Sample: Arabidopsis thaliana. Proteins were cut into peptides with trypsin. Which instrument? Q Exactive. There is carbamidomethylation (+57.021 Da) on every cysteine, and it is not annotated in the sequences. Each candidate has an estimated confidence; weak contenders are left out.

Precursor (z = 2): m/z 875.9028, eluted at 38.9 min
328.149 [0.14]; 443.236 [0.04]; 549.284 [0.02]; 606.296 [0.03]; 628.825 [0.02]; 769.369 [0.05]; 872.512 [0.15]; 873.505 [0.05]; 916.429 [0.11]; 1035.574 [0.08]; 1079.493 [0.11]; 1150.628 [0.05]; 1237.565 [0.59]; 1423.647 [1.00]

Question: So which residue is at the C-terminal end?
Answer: R = arginine.

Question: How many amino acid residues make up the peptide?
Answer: Residue count: 15.

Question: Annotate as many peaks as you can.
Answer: 443.236 -> y5, 606.296 -> y6, 769.369 -> y7, 916.429 -> y8, 1079.493 -> y9, 1237.565 -> y11, 1423.647 -> y12

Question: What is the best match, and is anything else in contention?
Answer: NNVWGTYFYYGGPGR (confidence 99%)

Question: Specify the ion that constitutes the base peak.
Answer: The peak at m/z 1423.647 is the ion y12, which here means the last 12 residues (WGTYFYYGGPGR), charge 1+.

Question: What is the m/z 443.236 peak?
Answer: m/z 443.236 is labelled y5, which refers to the last 5 residues (GGPGR), charge 1+.